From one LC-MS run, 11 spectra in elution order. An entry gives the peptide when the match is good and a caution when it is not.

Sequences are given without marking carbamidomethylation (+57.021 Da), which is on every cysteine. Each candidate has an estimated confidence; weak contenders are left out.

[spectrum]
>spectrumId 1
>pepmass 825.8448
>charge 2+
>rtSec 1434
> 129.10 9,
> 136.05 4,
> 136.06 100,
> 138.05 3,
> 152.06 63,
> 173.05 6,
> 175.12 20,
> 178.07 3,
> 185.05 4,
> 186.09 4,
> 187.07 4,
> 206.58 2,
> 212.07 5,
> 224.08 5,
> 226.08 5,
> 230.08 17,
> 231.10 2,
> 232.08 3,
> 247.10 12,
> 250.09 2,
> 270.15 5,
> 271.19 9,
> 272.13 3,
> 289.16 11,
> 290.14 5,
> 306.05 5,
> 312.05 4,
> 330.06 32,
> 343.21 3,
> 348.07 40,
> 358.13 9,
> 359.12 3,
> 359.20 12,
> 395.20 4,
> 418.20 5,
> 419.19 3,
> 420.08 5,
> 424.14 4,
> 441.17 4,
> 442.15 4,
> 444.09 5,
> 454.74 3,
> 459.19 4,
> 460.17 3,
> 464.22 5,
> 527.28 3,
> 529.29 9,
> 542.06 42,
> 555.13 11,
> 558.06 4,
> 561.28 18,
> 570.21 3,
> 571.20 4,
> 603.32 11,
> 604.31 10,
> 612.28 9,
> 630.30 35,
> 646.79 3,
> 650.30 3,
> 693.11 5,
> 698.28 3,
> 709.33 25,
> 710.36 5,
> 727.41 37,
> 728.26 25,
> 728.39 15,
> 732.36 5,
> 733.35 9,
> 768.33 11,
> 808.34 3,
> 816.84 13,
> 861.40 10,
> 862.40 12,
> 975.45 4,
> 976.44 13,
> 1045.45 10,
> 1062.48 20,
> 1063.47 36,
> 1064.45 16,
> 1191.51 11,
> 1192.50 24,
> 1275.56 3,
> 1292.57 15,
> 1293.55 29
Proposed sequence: DGGQTESN[Deamidated]EEGKENR 60% / DGGQ[Deamidated]TESNEEGKENR 30%
Neutral mass: 1649.675 Da
Fragment annotation (top candidate): 1063.47: y9, 1293.55: y11, 1192.50: y10, 175.12: y1, 230.08: b3, 976.44: y8, 816.84: parent-H2O 2+, 289.16: y2, 768.33: y14 2+, 603.32: y5, 1045.45: y9-H2O, 861.40: y7, 358.13: b4, 173.05: b2, 732.36: y6, 418.20: y3, 212.07: b3-H2O, 441.17: b5-H2O, 442.15: b5-NH3, 571.20: b6-NH3, 459.19: b5, 570.21: b6-H2O, 272.13: y2-NH3

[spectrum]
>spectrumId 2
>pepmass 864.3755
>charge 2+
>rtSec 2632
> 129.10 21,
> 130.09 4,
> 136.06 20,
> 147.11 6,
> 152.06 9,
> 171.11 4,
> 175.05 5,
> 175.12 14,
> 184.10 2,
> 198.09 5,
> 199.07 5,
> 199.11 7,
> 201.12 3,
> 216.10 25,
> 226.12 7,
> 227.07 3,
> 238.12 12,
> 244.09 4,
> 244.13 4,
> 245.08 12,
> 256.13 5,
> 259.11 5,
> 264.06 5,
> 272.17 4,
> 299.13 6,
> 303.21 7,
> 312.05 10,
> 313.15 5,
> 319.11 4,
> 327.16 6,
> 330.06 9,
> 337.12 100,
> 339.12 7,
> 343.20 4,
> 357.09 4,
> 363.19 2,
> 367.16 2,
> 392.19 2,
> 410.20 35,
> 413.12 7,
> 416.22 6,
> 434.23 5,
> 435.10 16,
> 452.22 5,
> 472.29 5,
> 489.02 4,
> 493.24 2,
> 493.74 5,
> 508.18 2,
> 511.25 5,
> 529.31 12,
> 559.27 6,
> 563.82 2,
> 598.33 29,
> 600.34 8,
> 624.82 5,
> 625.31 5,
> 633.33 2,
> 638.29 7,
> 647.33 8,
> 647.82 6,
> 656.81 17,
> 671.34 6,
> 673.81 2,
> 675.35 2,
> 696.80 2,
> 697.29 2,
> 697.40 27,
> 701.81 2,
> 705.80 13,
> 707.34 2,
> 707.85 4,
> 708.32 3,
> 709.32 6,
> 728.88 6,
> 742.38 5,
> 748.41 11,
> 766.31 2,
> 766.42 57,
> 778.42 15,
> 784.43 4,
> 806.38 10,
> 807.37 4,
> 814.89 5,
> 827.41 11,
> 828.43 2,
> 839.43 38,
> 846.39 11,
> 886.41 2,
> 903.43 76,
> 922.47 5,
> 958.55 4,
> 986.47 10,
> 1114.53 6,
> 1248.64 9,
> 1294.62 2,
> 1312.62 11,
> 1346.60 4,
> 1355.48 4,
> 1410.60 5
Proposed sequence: NTTPTGAT[Phospho]PPAGM[Oxidation]ASTR isolated at M+1 98%
Intensity explained: 35% | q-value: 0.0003 | Neutral mass: 1726.736 Da (M+1 peak)
Fragment annotation: 903.43: y9, 839.43: y9-CH4SO, 216.10: b2, 656.81: y14-H3PO4 2+, 175.12: y1, 705.80: y14 2+, 238.12: internal-PTG-H2O, 1312.62: y14-H3PO4, 986.47: y10-H3PO4, 806.38: y8, 226.12: internal-PAG, 638.29: y6, 327.16: internal-PTGA, 1114.53: y12-H3PO4, 416.22: y4-H2O, 709.32: y7, 299.13: b3-H2O, 814.89: parent-H3PO4 2+, 198.09: b2-H2O, 1410.60: y14, 452.22: y9 2+, 493.74: y10-H3PO4 2+, 742.38: y8-CH4SO, 434.23: y4, 199.07: b2-NH3, 256.13: internal-PTG, 1346.60: y14-CH4SO, 707.85: y15-H3PO4 2+ isotope, 697.29: y14-NH3 2+, 707.34: y15-H3PO4 2+, 508.18: internal-PTGAT[Phospho], 673.81: y14-CH4SO 2+, 363.19: y3, 886.41: y9-NH3, 696.80: y14-H2O 2+

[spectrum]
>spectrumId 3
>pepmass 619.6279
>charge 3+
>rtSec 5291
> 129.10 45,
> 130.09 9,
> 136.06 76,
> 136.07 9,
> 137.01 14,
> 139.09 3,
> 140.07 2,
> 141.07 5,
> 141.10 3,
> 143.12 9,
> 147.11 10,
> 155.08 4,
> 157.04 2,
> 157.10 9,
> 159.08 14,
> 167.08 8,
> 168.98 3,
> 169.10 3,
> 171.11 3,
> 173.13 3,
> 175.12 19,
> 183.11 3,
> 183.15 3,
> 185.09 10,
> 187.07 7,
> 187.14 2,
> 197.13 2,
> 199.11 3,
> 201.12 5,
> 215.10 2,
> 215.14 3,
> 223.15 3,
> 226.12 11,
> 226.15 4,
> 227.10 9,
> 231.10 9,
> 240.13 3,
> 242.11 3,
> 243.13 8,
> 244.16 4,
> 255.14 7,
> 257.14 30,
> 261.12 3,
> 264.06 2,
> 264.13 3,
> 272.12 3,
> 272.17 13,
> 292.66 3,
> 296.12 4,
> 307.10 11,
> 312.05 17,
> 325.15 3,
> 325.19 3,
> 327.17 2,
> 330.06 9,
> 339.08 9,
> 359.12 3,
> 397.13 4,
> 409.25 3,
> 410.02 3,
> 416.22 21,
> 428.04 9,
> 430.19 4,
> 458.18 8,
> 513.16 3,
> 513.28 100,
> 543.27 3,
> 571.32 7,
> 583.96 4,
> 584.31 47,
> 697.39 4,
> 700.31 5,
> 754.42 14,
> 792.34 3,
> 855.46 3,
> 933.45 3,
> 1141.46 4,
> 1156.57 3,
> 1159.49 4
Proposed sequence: DADGVLEADDTGIAPGSPR isolated at M+1 99%
Intensity explained: 59% | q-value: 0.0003 | Neutral mass: 1855.862 Da (M+1 peak)
Fragment annotation: 513.28: y5, 584.31: y6, 129.10: internal-GV-CO, 257.14: y5 2+, 416.22: y4, 175.12: y1, 159.08: a2, 754.42: y8, 272.17: y2, 226.12: internal-APG, 185.09: internal-SP, 157.10: internal-GV, 143.12: internal-GI-CO, 458.18: b5, 167.08: internal-SP-H2O, 243.13: internal-LE, 255.14: y2-NH3, 187.07: b2, 700.31: b7, 155.08: internal-PG, 430.19: a5, 697.39: y7, 1141.46: b12-H2O, 169.10: internal-AP, 272.12: internal-DGV, 543.27: y11 2+, 855.46: y9, 359.12: b4, 171.11: internal-GI, 292.66: y6 2+, 215.14: internal-LE-CO, 141.10: internal-AP-CO, 1156.57: y12, 242.11: internal-PGS

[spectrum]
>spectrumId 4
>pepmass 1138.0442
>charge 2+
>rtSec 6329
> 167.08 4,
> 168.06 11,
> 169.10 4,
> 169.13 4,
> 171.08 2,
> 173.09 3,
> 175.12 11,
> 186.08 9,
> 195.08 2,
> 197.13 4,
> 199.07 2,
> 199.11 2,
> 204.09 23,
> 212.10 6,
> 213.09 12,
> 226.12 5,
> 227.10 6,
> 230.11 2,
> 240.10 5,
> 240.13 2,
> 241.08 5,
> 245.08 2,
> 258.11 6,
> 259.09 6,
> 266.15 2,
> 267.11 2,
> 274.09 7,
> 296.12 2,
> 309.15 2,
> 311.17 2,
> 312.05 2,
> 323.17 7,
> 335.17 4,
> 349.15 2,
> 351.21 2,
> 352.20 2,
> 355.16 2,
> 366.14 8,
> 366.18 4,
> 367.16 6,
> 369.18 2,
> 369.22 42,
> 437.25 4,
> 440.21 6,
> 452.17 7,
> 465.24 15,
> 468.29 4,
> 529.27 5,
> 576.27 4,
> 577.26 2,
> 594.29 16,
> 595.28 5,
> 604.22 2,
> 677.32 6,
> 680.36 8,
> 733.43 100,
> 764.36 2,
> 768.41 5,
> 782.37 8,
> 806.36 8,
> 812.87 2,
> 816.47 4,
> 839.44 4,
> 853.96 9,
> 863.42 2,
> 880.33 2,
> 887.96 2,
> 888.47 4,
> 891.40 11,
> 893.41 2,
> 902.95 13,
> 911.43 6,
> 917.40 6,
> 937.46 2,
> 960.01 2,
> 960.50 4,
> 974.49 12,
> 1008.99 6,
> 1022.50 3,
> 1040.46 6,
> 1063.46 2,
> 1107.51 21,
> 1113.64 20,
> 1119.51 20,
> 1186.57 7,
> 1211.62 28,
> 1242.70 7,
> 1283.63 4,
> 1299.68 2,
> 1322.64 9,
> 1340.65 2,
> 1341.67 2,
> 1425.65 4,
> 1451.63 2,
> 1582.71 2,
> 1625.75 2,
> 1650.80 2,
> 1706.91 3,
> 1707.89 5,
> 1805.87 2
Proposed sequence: QEPDPGPNVEPSIT[Phospho]PPAVPPR isolated at M+1 95%
Intensity explained: 55% | Neutral mass: 2274.074 Da (M+1 peak)
Fragment annotation: 733.43: y7, 369.22: y3, 1211.62: y11, 1113.64: y11-H3PO4, 594.29: internal-PGPNVE, 465.24: internal-PGPNV, 902.95: y17 2+, 213.09: internal-PD, 175.12: y1, 853.96: y17-H3PO4 2+, 1322.64: y12-H2O, 452.17: b4-H2O, 1008.99: y19 2+, 227.10: internal-EP, 258.11: b2, 212.10: internal-PN, 440.21: internal-PNVE, 917.40: b9-NH3, 367.16: internal-PDPG, 241.08: b2-NH3, 240.10: b2-H2O, 366.18: internal-PGPN, 816.47: y8-H3PO4, 169.13: internal-VP-CO, 169.10: internal-PA, 468.29: y4, 197.13: internal-VP, 1706.91: y17-H3PO4, 1063.46: b10, 266.15: internal-PPA, 1650.80: y15, 351.21: y3-H2O, 230.11: a2, 355.16: b3, 1340.65: y12, 352.20: y3-NH3, 199.11: internal-EP-CO, 311.17: internal-PNV, 960.01: y19-H3PO4 2+

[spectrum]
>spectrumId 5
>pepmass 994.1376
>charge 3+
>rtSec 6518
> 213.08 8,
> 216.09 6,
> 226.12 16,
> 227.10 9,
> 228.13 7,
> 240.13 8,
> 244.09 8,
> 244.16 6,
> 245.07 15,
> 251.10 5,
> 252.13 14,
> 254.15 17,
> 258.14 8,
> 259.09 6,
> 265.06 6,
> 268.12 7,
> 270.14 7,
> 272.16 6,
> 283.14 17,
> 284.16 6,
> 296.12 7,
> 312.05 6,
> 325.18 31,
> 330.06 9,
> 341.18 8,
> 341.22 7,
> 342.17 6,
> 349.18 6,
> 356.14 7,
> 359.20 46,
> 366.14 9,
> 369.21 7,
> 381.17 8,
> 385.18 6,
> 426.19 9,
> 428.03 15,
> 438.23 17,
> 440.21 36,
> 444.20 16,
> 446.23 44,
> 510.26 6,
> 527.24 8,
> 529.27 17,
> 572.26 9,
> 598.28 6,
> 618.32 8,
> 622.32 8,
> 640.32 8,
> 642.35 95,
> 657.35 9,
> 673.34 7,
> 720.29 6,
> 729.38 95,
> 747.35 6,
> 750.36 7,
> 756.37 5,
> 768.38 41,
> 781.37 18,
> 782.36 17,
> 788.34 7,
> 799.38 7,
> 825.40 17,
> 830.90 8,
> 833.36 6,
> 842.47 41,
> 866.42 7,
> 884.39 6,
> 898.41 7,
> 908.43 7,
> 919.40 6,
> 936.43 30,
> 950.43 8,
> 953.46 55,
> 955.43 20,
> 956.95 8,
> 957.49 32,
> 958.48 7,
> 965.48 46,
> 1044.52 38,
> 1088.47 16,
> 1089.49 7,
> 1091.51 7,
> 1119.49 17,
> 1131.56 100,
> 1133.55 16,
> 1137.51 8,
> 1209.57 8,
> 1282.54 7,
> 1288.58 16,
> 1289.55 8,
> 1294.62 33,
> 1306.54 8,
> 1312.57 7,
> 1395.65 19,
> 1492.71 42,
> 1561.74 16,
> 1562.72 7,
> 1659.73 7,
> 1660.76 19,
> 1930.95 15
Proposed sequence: NAPVQDSLQPTAVS[Phospho]PTYSSDISPVSPSR 99%
Mass error: +1.6 ppm | Intensity explained: 63% | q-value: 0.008 | Neutral mass: 2979.391 Da | Specificity: one end was not made by the enzyme
Fragment annotation: 1131.56: y11, 642.35: y6, 729.38: y7, 953.46: b9, 965.48: y19-H3PO4 2+, 359.20: y3, 446.23: y4, 1492.71: y14, 842.47: y8, 1044.52: y10, 440.21: internal-PVQD, 1294.62: y12, 957.49: y9, 325.18: internal-PVQ, 936.43: b9-NH3, 1395.65: y13, 781.37: y15-H3PO4 2+, 825.40: b8, 283.14: b3, 226.12: internal-QP, 1133.55: b11-H2O, 1561.74: y15-H3PO4, 444.20: internal-QDSL, 252.13: internal-PTA-H2O, 527.24: internal-PVQDS, 244.09: internal-QD, 830.90: y16-H3PO4 2+, 866.42: y17-H3PO4 2+, 1659.73: y15, 369.21: internal-PTAV, 228.13: internal-VQ, 270.14: internal-PTA, 510.26: b5, 284.16: internal-SPV, 265.06: internal-S[Phospho]P, 216.09: internal-QD-CO, 342.17: y3-NH3, 251.10: internal-YS

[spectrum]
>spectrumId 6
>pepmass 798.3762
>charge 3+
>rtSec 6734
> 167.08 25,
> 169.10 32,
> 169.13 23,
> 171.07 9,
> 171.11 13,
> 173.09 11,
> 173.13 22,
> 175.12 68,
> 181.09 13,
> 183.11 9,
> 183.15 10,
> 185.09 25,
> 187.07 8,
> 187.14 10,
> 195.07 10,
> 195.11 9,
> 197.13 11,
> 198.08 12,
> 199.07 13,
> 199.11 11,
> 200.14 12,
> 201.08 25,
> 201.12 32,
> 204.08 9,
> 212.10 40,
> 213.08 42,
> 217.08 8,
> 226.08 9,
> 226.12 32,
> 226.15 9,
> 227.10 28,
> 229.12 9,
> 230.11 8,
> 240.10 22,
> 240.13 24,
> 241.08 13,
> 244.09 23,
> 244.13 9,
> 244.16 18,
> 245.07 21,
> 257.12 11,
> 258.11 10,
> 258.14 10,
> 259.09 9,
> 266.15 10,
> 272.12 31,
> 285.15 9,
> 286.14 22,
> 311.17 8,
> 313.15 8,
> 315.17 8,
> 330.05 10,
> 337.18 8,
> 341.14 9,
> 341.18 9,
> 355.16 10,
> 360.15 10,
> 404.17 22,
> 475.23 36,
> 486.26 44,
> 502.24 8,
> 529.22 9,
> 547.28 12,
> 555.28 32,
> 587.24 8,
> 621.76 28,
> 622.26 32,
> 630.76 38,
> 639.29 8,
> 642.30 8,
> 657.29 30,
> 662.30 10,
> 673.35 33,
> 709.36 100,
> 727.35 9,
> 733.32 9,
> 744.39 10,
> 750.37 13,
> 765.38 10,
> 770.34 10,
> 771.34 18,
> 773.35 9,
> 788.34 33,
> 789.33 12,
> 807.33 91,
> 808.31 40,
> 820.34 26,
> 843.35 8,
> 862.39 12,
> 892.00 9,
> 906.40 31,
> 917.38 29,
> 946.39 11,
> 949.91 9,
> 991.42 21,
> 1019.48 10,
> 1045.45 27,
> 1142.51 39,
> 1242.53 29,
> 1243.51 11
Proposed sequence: TPGMAAQMEQQSLLVPGS[Phospho]PGGQK isolated at M+1 99%
Intensity explained: 34% | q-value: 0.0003 | Neutral mass: 2392.107 Da (M+1 peak)
Fragment annotation: 709.36: y8-H3PO4, 807.33: y8, 486.26: y5, 212.10: internal-PGG, 788.34: b8, 555.28: y6-H3PO4, 906.40: y9, 657.29: b7, 917.38: b9, 1242.53: b12-H2O, 1045.45: b10, 404.17: y8 2+, 771.34: b8-H2O isotope, 181.09: b2-H2O, 171.11: a2, 789.33: y8-H2O, 199.11: b2, 1243.51: b12-NH3, 1019.48: y10, 765.38: parent-H3PO4 3+, 770.34: b8-H2O, 258.14: y2-NH3, 195.11: y4 2+, 315.17: y3-NH3, 639.29: b7-H2O

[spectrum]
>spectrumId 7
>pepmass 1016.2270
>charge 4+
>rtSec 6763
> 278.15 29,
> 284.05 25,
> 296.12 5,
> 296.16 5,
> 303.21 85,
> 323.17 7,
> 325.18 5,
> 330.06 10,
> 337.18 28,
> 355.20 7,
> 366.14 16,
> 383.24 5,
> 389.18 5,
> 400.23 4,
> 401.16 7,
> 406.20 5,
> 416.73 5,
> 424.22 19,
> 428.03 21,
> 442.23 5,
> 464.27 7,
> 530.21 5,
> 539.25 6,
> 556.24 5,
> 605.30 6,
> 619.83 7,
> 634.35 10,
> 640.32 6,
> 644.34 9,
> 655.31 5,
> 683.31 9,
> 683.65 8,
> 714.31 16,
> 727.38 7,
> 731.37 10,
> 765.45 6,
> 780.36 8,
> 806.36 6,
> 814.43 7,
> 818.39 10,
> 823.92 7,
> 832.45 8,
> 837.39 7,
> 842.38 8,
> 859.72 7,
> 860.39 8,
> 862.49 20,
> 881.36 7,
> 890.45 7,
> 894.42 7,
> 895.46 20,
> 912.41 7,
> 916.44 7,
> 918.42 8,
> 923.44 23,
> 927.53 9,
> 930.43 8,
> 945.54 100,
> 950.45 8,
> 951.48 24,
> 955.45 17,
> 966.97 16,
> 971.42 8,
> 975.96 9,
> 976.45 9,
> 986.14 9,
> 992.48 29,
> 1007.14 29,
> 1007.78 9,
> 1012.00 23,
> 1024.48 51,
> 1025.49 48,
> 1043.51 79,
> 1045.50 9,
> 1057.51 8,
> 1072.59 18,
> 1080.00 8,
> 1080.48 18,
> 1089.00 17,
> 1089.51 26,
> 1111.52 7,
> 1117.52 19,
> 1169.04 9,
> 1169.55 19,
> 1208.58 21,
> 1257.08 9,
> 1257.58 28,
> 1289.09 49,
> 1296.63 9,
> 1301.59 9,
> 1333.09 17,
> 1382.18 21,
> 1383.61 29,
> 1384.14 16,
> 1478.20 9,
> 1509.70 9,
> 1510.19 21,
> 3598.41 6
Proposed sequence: T[Phospho]PPKDLPTIPGVTSPTSDEPPM[Oxidation]QASQSHLHSSPEDKR isolated at M+1 90%
Intensity explained: 52% | Neutral mass: 4060.879 Da (M+1 peak)
Fragment annotation: 945.54: b9-H3PO4, 303.21: y2, 1043.51: b9, 1024.48: y18 2+, 1289.09: y23 2+, 1025.49: b9-H2O, 278.15: b3-H3PO4, 992.48: y18-CH4SO 2+, 1257.58: y23-CH4SO 2+ isotope, 1510.19: y28 2+ isotope, 1169.55: b22-NH3 2+, 1080.48: y19-NH3 2+, 955.45: y8, 1089.00: y19 2+, 714.31: b6-H2O, 966.97: y17-H2O 2+, 818.39: y7, 634.35: b6-H3PO4, 731.37: y6, 644.34: y5, 1169.04: b22-H2O 2+, 1509.70: y28 2+, 1257.08: y23-CH4SO 2+, 975.96: y17 2+, 832.45: b8-H3PO4, 930.43: b8, 1080.00: y19-H2O 2+, 918.42: y16-H2O 2+, 859.72: y23 3+, 401.16: internal-PTSD, 912.41: b8-H2O, 355.20: internal-PGVT, 640.32: b12-NH3 2+, 416.73: b8-H3PO4 2+, 442.23: internal-PGVTS, 530.21: internal-PTSDE, 400.23: y3-H2O

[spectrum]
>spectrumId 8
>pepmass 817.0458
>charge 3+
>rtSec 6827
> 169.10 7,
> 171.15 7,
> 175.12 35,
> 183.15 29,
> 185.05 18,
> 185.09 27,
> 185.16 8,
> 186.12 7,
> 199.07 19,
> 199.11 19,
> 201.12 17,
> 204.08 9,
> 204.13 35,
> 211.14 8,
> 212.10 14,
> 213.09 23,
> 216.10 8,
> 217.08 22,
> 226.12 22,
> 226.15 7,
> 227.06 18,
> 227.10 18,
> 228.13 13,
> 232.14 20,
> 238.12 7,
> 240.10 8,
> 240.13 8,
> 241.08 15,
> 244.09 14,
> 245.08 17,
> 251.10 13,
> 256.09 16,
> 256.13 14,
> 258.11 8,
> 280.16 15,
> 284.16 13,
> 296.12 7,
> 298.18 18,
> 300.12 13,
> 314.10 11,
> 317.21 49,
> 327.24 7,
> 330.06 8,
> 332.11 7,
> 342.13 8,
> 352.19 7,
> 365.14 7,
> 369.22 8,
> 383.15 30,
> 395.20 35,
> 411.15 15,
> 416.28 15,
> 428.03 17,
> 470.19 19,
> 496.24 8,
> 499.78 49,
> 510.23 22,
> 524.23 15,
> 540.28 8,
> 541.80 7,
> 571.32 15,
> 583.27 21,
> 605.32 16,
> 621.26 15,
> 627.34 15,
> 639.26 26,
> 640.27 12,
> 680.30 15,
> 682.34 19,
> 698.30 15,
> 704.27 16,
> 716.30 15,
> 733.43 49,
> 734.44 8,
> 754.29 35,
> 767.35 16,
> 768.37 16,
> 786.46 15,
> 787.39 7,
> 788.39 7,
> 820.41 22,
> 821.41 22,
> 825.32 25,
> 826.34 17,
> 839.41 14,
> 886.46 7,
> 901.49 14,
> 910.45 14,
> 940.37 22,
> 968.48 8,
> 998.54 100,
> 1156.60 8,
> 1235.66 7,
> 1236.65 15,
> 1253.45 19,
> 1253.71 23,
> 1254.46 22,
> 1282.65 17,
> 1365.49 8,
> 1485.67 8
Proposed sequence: EDSPLSSPSS[Phospho]QPGTPDEQLVLGK isolated at M+1 40% / EDSPLSSPS[Phospho]SQPGTPDEQLVLGK isolated at M+1 25% / EDSPLSS[Phospho]PSSQPGTPDEQLVLGK isolated at M+1 25% / EDSPLS[Phospho]SPSSQPGTPDEQLVLGK isolated at M+1 5%
Neutral mass: 2448.116 Da (M+1 peak)
Fragment annotation (top candidate): 998.54: y9, 317.21: y3, 499.78: y9 2+, 204.13: y2, 217.08: a2, 583.27: internal-PDEQL, 470.19: internal-PDEQ, 682.34: internal-PDEQLV, 298.18: internal-SPL, 227.06: b2-H2O, 245.08: b2, 416.28: y4, 1236.65: y12-H2O isotope, 698.30: b7-H2O, 411.15: b4-H2O, 524.23: b5-H2O, 627.34: y12 2+, 716.30: b7, 786.46: y7, 280.16: internal-SPL-H2O, 901.49: y8, 256.13: internal-PGT, 300.12: internal-DSP, 314.10: b3-H2O, 1156.60: y11, 342.13: internal-PDE, 1235.66: y12-H2O, 238.12: internal-PGT-H2O, 186.12: y2-H2O, 332.11: b3

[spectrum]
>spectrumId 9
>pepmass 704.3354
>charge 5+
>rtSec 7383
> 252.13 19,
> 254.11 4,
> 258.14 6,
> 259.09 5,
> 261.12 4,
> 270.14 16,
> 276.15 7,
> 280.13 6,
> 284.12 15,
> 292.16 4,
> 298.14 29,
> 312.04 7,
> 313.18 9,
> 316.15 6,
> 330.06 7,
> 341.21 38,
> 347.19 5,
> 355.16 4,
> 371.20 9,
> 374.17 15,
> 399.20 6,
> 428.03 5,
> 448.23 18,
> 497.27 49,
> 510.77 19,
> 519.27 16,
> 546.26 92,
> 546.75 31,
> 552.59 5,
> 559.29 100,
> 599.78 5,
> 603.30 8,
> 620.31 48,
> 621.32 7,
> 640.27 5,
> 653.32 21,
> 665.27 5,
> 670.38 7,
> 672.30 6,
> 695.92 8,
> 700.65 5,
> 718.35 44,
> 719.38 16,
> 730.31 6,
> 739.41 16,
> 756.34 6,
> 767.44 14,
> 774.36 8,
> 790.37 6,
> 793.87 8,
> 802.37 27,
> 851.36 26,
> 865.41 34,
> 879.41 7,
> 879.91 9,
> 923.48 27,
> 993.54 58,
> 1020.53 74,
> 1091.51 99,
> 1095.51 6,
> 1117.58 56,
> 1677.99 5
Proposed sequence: KPSPFLS[Phospho]PSGDHEANGPGETSLNPPGFVTATAEK isolated at M+1 80% / KPSPFLS[Phospho]PSGDHEANGPGETSLN[Deamidated]PPGFVTATAEK 5% / other 15%
Neutral mass: 3516.641 Da (M+1 peak)
Fragment annotation (top candidate): 559.29: y11 2+, 1020.53: y10, 1117.58: y11, 802.37: b16-H3PO4 2+, 923.48: y9, 851.36: b16 2+, 510.77: y10 2+, 252.13: internal-PPG, 448.23: y4, 719.38: y7, 519.27: y5, 739.41: b7-H3PO4, 284.12: internal-PGE, 879.91: parent 4+, 313.18: b3, 603.30: y6-NH3, 670.38: b6, 276.15: y2, 879.41: b18-H3PO4 2+, 258.14: y2-H2O, 399.20: internal-PPGF, 730.31: b13 2+, 347.19: y3

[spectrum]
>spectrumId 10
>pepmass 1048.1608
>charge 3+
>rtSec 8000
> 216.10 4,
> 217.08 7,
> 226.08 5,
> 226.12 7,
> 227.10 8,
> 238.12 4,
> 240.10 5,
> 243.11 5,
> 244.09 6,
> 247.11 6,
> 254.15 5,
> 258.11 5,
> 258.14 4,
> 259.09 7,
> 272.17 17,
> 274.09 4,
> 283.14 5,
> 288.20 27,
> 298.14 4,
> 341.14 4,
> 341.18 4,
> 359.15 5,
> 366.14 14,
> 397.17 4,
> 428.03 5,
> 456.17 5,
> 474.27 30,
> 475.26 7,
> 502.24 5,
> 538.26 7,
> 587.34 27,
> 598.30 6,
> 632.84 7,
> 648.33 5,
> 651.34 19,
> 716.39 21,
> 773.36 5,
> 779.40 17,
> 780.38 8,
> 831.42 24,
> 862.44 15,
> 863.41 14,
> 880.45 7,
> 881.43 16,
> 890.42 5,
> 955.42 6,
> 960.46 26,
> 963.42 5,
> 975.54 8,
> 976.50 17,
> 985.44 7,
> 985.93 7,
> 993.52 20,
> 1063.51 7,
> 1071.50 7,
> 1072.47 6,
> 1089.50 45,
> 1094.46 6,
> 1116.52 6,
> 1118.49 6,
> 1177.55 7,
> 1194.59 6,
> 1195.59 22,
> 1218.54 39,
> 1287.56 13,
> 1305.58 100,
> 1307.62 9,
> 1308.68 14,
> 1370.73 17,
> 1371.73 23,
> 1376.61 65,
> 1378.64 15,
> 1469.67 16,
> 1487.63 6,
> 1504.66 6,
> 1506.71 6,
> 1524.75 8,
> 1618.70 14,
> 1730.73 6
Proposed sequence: IAESHLQTISN[Deamidated]LSENQASEEEDELGELR 95%
Mass error: +0.6 ppm | Intensity explained: 68% | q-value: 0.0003 | Neutral mass: 3141.461 Da
Fragment annotation: 1305.58: y11, 1376.61: y12, 1089.50: y9, 1218.54: y10, 474.27: y4, 288.20: y2, 587.34: y5, 960.46: y8, 831.42: y7, 1195.59: b11, 716.39: y6, 993.52: b9, 651.34: b6, 976.50: b9-NH3, 779.40: b7, 862.44: b8-H2O, 863.41: b8-NH3, 1308.68: b12, 1618.70: y14, 1287.56: y11-H2O, 1524.75: b14, 975.54: b9-H2O, 880.45: b8, 1071.50: y9-H2O, 538.26: b5, 259.09: internal-EE, 217.08: internal-ES, 1504.66: y13, 1506.71: b14-H2O, 1487.63: y13-NH3, 1072.47: y9-NH3, 1730.73: y15-NH3, 244.09: internal-EN, 598.30: b11 2+, 226.08: internal-EN-H2O, 243.11: internal-NQ, 216.10: internal-EN-CO

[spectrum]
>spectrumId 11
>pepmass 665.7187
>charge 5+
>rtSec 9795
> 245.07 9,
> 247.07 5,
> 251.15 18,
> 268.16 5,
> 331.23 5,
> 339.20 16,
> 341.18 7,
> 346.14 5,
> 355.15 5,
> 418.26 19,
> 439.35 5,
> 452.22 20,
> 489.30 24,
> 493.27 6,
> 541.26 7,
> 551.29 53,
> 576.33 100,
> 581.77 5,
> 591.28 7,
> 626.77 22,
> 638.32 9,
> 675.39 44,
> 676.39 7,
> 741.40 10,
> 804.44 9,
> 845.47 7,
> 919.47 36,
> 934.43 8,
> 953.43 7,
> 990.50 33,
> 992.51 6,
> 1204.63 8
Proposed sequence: HLSNVSSTGSIDMVDS[Phospho]PQLATLADEVSASLAK isolated at M+1 35% / HLSNVSS[Phospho]TGSIDMVDSPQLATLADEVSASLAK isolated at M+1 20% / HLSNVSSTGS[Phospho]IDMVDSPQLATLADEVSASLAK isolated at M+1 15% / HLSNVSST[Phospho]GSIDMVDSPQLATLADEVSASLAK isolated at M+1 10% / other 20%
Neutral mass: 3323.557 Da (M+1 peak)
Fragment annotation (top candidate): 576.33: y6, 551.29: b5, 675.39: y7, 919.47: y9, 990.50: y10, 489.30: y5, 452.22: b4, 418.26: y4, 251.15: b2, 339.20: internal-PQL, 804.44: y8, 638.32: b6, 245.07: internal-DE, 1204.63: y12, 953.43: b10-NH3, 591.28: b12-NH3 2+, 346.14: internal-DMV, 247.07: internal-DM, 331.23: y3

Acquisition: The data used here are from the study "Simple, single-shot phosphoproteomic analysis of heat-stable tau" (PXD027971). Species listed for the study: Macaca mulatta and Rattus norvegicus. Protease: trypsin. The mass spectrometer used for acquisition was Q Exactive.